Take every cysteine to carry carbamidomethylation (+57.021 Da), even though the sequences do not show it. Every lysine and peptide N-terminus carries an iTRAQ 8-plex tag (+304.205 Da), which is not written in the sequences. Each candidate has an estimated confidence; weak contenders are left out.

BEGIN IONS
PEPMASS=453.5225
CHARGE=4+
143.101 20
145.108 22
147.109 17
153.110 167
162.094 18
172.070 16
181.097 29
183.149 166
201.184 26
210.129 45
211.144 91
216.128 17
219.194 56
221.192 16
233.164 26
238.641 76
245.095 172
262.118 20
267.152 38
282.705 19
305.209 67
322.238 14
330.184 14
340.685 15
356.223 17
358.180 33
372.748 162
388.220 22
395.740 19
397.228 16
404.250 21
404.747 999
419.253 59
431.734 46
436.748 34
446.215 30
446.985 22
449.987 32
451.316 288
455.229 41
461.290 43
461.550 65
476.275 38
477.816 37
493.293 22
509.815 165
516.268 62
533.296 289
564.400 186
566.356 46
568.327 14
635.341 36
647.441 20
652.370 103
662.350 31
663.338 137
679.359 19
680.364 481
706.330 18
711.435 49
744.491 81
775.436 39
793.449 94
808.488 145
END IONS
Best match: NGGFIPLPM(+15.99)IK
Chance of being right: 0.99
Chemical formula: C70[13C]14H139N19[15N]2O20S | Explained intensity: 80% | Source protein: UDP-Glucose-Pyrophosphorylase/Phosphoglucomutase (UGP/PGM, B7GE51) | Precursor neutral mass: 1810.061 Da | Order not shown by the fragments: none
Explained peaks:
183.149 → int(IP-CO)
211.144 → int(IP)
245.095 → int(PM(+15.99))
262.118 → int(GGF)
282.705 → y2++
305.209 → tag ion
356.223 → y3++
358.180 → int(LPM(+15.99))
372.748 → y4-CH4SO++
404.747 → y4++
419.253 → b1+
451.316 → y1+
455.229 → int(PLPM(+15.99))
461.290 → y5++
476.275 → b2+
477.816 → y6-CH4SO++
509.815 → y6++
516.268 → b3-NH3+
533.296 → b3+
564.400 → y2+
566.356 → y7++
647.441 → y3-CH4SO+
652.370 → a4+
662.350 → b4-H2O+
663.338 → b4-NH3+
680.364 → b4+
711.435 → y3+
744.491 → y4-CH4SO+
775.436 → b5-H2O+
793.449 → b5+
808.488 → y4+

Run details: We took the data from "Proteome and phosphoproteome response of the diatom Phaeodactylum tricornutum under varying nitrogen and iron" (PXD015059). This sample is of Phaeodactylum tricornutum origin. Trypsin digestion, iTRAQ 8-plex labelling, fractionation, IMAC phosphopeptide enrichment for phospho runs, LC-MS/MS on LTQ Orbitrap Velos or Velos Pro. Sample conditions: material: cells. Protease used: trypsin. What were the spectra measured on? LTQ Orbitrap Velos.